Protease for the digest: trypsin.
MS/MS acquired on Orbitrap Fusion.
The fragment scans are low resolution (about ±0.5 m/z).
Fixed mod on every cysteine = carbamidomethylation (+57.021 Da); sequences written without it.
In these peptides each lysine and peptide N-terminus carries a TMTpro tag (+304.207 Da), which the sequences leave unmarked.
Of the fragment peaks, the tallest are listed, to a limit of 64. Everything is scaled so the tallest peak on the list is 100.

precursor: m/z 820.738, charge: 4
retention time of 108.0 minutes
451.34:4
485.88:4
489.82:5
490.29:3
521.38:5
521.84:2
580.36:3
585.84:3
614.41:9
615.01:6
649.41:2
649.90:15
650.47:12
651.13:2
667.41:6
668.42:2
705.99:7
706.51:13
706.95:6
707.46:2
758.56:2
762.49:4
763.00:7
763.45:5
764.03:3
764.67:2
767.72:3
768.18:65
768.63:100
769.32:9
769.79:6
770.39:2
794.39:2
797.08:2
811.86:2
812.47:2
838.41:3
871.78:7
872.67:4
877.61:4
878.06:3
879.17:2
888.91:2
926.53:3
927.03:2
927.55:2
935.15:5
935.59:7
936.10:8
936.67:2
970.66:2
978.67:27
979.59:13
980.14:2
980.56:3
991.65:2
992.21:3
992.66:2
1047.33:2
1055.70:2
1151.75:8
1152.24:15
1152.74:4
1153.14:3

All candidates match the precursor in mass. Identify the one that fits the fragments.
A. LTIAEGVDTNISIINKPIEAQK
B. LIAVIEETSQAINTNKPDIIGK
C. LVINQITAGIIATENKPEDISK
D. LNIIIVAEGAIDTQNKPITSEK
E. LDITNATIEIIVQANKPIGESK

LNIIIVAEGAIDTQNKPITSEK (D). b and y ions matched: 4 for A, 2 for B, 6 for C, 19 for D and 3 for E.

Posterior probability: 99%
Peak identities: 451.34 y1, 580.36 y2, 667.41 y3, 768.63 y4, 978.67 y6, 935.15 y11²⁺, 1055.70 y14²⁺, 871.78 b5, 614.41 b9²⁺, 649.90 b10²⁺, 706.51 b11²⁺, 1151.75 b16²⁺, 650.47 y3-NH3, 668.42 y3+i, 872.67 b5+i, 979.59 y6+i